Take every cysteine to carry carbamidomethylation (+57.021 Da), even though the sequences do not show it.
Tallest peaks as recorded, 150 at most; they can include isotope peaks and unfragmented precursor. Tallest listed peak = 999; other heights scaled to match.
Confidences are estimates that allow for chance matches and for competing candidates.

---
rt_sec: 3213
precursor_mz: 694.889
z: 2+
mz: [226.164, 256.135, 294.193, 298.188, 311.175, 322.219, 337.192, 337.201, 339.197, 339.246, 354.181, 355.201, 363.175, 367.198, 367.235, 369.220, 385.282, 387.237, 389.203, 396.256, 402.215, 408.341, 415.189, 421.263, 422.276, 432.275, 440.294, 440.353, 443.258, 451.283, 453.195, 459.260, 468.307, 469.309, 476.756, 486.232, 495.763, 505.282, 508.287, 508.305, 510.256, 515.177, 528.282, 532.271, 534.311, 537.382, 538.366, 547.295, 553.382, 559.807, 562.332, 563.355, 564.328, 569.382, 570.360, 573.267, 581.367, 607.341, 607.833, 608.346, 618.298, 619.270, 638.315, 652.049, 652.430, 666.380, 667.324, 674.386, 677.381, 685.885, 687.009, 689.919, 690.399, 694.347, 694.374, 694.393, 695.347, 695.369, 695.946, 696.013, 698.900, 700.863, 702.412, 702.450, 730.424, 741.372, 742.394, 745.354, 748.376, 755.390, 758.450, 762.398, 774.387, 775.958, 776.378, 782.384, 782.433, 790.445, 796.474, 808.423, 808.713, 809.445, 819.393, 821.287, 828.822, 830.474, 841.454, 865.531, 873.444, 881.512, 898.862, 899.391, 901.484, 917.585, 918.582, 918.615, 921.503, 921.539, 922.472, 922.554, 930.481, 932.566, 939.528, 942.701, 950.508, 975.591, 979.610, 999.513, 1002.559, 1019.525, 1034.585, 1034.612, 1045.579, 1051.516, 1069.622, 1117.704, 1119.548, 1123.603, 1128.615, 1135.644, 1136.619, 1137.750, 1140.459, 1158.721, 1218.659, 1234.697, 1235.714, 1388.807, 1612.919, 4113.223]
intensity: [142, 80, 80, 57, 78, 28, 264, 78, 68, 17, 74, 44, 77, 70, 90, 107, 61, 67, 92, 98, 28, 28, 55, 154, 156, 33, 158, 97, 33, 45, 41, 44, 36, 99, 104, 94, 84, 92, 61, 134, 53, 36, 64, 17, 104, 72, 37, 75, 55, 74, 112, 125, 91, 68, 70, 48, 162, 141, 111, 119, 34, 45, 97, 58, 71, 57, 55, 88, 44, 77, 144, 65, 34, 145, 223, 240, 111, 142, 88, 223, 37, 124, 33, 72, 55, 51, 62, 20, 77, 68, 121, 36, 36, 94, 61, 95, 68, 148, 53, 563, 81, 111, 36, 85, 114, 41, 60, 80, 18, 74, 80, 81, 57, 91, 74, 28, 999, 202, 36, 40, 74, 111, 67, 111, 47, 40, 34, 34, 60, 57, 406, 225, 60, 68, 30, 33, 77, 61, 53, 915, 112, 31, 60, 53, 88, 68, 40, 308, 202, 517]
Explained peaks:
  421.263 y3 +FVR
  508.287 y4 +S
  808.423 y6 +NW
  921.503 y7 +L
  1034.585 y8 +I
  1135.644 y9 +T
  1234.697 y10 +V
  666.380 y11++ +P
  355.201 b4
  581.367 b6 +IL
  881.512 b8 +NW
  559.807 y9-NH3++
  337.192 b4-H2O
  563.355 b6-H2O
  950.508 b9-H2O
  685.885 precursor-H2O++
Top candidate: GPVTILNWSFVR - 99%
Mods: none
Molecular formula: C66H101N17O16
Calculated monoisotopic mass: 1387.7612 Da
Explained intensity: 27%
Cleavages seen: 8 of 11
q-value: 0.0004
Neutral mass: 1387.763 Da
Peptide ends: one end was not made by the enzyme
Residues the ladder does not order: N7-W8, F10-R12

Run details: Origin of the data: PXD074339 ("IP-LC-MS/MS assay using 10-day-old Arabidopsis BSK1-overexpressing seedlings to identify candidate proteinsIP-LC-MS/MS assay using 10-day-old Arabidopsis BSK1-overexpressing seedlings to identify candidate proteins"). Sample source (organism): Arabidopsis thaliana. Experimental condition: material: seedlings; time: 10 days; extract: anti-GFP immunoprecipitation. Proteolysis: trypsin. Precursors were fragmented using CID; instrument: timsTOF Pro.